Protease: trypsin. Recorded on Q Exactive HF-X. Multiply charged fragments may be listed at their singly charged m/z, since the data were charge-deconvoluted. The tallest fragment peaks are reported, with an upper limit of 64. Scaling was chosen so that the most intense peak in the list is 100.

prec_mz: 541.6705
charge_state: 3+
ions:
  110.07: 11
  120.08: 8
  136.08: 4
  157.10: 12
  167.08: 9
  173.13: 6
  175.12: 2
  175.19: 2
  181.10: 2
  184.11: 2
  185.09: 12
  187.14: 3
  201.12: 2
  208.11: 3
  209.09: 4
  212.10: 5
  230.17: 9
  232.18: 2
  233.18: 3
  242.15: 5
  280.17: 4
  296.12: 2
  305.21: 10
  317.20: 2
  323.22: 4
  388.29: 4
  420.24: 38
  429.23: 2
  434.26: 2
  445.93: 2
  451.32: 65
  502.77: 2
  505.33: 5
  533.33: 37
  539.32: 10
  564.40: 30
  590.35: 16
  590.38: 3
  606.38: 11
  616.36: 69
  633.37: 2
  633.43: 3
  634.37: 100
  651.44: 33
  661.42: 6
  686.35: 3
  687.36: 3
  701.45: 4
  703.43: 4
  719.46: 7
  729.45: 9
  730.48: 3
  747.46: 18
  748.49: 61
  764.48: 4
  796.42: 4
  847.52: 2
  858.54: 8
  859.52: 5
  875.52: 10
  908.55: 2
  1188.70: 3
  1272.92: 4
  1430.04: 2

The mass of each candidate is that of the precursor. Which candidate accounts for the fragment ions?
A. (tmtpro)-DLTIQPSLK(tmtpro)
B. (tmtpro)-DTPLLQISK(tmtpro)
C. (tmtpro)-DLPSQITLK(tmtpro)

Candidate A: (tmtpro)-DLTIQPSLK(tmtpro). Matched b and y ions by option: 9 for A, 3 for B and 4 for C.

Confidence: confident
Marked peaks:
451.32	y1
564.40	y2
651.44	y3
748.49	y4
420.24	b1
533.33	b2
634.37	b3
747.46	b4
875.52	b5
633.43	y3-H2O
730.48	y4-H2O
858.54	y5-H2O
859.52	y5-NH3
616.36	b3-H2O
729.45	b4-H2O
505.33	a2
606.38	a3
719.46	a4
847.52	a5
157.10	PS-CO internal
167.08	PS-H2O internal
173.13	SL-CO internal
185.09	PS internal
201.12	SL internal
242.15	IQ internal
305.21	cleaved tag